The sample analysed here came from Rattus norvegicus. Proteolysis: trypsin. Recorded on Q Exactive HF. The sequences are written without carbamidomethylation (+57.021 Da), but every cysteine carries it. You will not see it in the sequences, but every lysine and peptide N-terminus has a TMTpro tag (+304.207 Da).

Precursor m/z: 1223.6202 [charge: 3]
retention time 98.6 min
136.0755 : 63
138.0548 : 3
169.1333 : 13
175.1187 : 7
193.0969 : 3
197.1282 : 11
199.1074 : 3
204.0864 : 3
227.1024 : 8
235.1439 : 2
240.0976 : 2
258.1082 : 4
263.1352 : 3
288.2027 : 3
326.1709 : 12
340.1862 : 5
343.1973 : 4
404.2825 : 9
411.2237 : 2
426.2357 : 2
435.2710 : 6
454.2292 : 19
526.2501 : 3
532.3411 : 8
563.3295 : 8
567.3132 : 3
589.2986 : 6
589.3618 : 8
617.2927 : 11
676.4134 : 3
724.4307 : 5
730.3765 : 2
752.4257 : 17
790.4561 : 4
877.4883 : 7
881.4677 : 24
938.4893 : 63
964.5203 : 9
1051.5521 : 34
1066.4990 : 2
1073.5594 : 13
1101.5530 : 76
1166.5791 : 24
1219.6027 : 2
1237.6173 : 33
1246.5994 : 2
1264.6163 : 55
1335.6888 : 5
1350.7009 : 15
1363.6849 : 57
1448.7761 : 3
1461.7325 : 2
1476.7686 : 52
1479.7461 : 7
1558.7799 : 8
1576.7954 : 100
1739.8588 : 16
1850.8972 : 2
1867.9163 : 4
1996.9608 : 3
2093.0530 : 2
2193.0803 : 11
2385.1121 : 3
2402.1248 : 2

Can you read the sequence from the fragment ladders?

Precursor at m/z 1223.6202 and 3+, hence neutral mass 3667.839 Da.

Beginning at water plus a proton (19.018), read the y ions from the C-terminus:
y1 175.1187: +156.1009 = R
y2 288.2027: +113.0840 = L/I
y3 435.2710: +147.0683 = F
y4 563.3295: +128.0585 = Q
y5 676.4134: +113.0839 = L/I
y6 790.4561: +114.0427 = N
y7 877.4883: +87.0322 = S
y8 964.5203: +87.0320 = S
y9 1051.5521: +87.0318 = S
y10 1166.5791: +115.0270 = D
y11 1237.6173: +71.0382 = A
y12 1350.7009: +113.0836 = L/I
y13 1479.7461: +129.0452 = E
y14 1576.7954: +97.0493 = P
y15 1739.8588: +163.0634 = Y
y16 1867.9163: +128.0575 = Q
y17 1996.9608: +129.0445 = E
y19 2193.0803: +196.1195 = possibly P + V
Last y ion to MH+: 1475.77 = an open gap

b series, read from the N-terminus, starting from a proton (1.007):
b1 404.2825: +403.2752 = V with the terminal +304.21
b2 532.3411: +128.0586 = Q
b3 589.3618: +57.0207 = G
b4 752.4257: +163.0639 = Y
b5 881.4677: +129.0420 = E
b6 938.4893: +57.0216 = G
b7 1101.5530: +163.0637 = Y
b8 1264.6163: +163.0633 = Y
b9 1363.6849: +99.0686 = V
b10 1476.7686: +113.0837 = L/I
b ion 2093.0530: +616.2844 = an open gap

So far the sequence reads VQGYEGYYVL[196.1195]EQYPELADSSSNLQFLR, with masses in place of the unread parts. Mass does not tell L from I, so L stands for either.

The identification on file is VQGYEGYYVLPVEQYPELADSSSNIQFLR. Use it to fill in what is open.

196.1195 Da is PV, whose residues add up to 196.121.
The peptide's calculated mass is 3667.837 Da.

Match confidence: 0.99
Fragment ions: 175.1187: y1+ | 288.2027: y2+ | 435.2710: y3+ | 563.3295: y4+ | 676.4134: y5+ | 790.4561: y6+ | 877.4883: y7+ | 964.5203: y8+ | 1051.5521: y9+ | 1166.5791: y10+ | 1237.6173: y11+ | 1350.7009: y12+ | 1479.7461: y13+ | 1576.7954: y14+ | 1739.8588: y15+ | 1867.9163: y16+ | 1996.9608: y17+ | 2193.0803: y19+ | 404.2825: b1+ | 532.3411: b2+ | 589.3618: b3+ | 752.4257: b4+ | 881.4677: b5+ | 938.4893: b6+ | 1101.5530: b7+ | 1264.6163: b8+ | 1363.6849: b9+ | 1476.7686: b10+ | 2093.0530: b15+ | 1219.6027: y11-H2O+ | 1461.7325: y13-H2O+ | 1558.7799: y14-H2O+ | 1850.8972: y16-NH3+ | 1246.5994: b8-H2O+ | 724.4307: a4+ | 1073.5594: a7+ | 1335.6888: a9+ | 1448.7761: a10+ | 169.1333: PV-CO internal | 197.1282: PV internal | 199.1074: PE-CO internal | 227.1024: PE internal | 240.0976: EQ-H2O internal | 258.1082: EQ internal | 326.1709: PVE internal | 340.1862: PEL internal | 411.2237: PELA internal | 454.2292: PVEQ internal | 526.2501: PELAD internal | 617.2927: PVEQY internal | 136.0755: immonium Y